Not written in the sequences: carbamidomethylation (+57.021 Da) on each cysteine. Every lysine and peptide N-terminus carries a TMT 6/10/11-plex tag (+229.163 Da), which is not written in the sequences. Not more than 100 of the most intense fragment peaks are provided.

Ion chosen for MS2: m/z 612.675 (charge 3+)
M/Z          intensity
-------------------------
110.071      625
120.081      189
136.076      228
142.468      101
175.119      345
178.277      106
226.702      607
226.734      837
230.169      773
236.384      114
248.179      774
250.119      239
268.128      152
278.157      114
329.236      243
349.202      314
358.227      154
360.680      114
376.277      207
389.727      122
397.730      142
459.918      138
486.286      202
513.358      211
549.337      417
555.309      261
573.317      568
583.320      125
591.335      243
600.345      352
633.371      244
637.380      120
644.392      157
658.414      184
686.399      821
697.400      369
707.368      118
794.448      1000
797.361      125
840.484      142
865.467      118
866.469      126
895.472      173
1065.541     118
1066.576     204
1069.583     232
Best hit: QQSLPSTAPPPQSLR (prob. 99%)
Theoretical neutral mass: 1835.0104 Da
Intensity explained: 42%
Bond coverage: 8 of 14
Precursor neutral mass: 1835.003 Da
What each peak is: [(175.119, "y1"), (230.169, "tag ion"), (349.202, "y6 2+"), (358.227, "b1"), (397.730, "y7 2+"), (486.286, "b2"), (555.309, "b3-H2O"), (573.317, "b3"), (583.320, "y5-NH3"), (600.345, "y5"), (658.414, "a4"), (686.399, "b4"), (697.400, "y6"), (794.448, "y7")]

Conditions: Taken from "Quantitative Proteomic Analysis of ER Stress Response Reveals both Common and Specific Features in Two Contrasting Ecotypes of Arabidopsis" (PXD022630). The origin of the sample is Arabidopsis thaliana. The sample: material: whole seedlings. Protease for the digest: trypsin. MS/MS on Q Exactive, fragmentation by HCD.